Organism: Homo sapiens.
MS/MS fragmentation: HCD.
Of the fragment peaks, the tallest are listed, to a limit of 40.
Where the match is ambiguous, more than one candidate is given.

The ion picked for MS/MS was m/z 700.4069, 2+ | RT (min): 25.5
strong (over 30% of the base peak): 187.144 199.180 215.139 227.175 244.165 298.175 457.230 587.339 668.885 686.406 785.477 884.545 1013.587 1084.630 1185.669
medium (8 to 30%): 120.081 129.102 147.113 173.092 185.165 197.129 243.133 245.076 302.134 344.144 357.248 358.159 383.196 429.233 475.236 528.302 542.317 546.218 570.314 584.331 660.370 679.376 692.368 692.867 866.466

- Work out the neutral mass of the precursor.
  Taking the proton mass 1.00728 off the m/z and then multiplying by 2 gives 1398.799 Da.

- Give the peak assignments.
  147.113 -> y1 | 244.165 -> y2 | 357.248 -> y3 | 587.339 -> y5 | 686.406 -> y6 | 785.477 -> y7 | 884.545 -> y8 | 1013.587 -> y9 | 1084.630 -> y10 | 1185.669 -> y11 | 215.139 -> b2 | 129.102 -> y1-H2O | 570.314 -> y5-NH3 | 584.331 -> y11-H2O++ | 197.129 -> b2-H2O | 298.175 -> b3-H2O | 187.144 -> a2 | 173.092 -> TA internal | 243.133 -> EI internal | 302.134 -> TAE internal | 429.233 -> VVTE internal

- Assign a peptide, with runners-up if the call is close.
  {"LTTAEVVVTEIPK": 0.99}

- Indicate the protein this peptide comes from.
  60 kDa heat shock protein, mitochondrial (HSPD1, P10809), residues 539 to 551.

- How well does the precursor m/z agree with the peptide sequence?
  The error is +1.6 ppm relative to the theoretical m/z of 700.4058.